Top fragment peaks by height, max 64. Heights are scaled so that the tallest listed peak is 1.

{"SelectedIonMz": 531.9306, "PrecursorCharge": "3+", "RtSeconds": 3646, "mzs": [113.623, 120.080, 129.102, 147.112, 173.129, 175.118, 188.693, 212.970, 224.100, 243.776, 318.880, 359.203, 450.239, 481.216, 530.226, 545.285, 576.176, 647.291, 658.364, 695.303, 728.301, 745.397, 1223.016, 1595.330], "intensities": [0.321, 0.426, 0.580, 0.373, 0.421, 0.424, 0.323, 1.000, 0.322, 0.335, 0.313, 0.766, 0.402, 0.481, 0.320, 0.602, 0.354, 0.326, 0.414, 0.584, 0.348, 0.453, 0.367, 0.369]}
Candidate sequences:
- HGAASGVDPGSLWPSR (confidence 90%)
Intensity explained: 39%
Protein: Large ribosomal subunit protein mL64 (GADD45GIP1, A1A4P4)
Organism: Bos taurus
Order not fixed by the main ion series: H1-G6, V7-D8, P9-G10, P14-S15
Labelled peaks: y3 = 359.20; y4 = 545.29; b8 = 695.30; b6 = 481.22; y6 = 745.40; y1 = 175.12; y5 = 658.36; y8^2+ = 450.24

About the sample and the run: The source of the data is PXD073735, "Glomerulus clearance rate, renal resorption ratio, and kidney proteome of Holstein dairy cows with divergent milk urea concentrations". Taxon: Bos taurus. The sample: strain: German Holstein; material: kidney cortex and medulla; medium: total mixed ration, 15% crude protein. Enzyme: trypsin. Instrument for these spectra: Q Exactive HF.